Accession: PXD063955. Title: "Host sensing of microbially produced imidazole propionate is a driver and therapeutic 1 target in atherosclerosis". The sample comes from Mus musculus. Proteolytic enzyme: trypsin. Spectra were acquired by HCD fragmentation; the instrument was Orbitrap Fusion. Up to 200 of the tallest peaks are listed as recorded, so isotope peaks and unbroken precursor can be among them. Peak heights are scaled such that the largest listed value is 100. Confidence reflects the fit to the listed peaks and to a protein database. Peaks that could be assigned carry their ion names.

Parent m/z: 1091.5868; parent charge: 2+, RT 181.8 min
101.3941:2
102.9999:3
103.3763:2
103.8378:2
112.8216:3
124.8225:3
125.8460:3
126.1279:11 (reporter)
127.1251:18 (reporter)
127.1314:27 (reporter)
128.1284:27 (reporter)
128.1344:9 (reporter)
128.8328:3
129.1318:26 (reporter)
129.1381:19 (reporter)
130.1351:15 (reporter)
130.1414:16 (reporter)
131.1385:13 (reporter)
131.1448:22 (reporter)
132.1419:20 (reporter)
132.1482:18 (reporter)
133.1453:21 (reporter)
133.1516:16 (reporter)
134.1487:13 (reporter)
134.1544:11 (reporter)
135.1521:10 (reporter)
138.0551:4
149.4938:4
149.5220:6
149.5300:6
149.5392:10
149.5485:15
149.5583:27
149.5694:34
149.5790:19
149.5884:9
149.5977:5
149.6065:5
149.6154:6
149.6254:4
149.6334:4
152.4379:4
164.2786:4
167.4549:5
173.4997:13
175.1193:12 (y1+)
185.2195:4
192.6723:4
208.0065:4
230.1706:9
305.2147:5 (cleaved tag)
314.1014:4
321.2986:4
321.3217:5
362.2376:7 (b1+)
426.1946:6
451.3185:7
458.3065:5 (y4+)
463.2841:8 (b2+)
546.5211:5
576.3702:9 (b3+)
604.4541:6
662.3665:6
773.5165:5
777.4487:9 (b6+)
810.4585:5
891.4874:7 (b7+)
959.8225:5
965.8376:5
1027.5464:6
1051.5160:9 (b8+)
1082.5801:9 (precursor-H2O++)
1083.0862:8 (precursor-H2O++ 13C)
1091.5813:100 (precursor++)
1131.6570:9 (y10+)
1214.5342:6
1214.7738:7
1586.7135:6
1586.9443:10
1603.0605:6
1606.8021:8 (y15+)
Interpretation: (tmtpro)-GTLGGSNC(cam)PFQTTVAVLR
Estimated confidence: 90%
Theoretical neutral mass: 2181.1537 Da | Error: +2.5 ppm | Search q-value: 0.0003 | Source protein: Heme oxygenase 2 (Hmox2, O70252) | Species: Mus musculus | Measured neutral mass: 2181.159 Da | Stretches of unproven order: G4-S6, P9-V14, A15-L17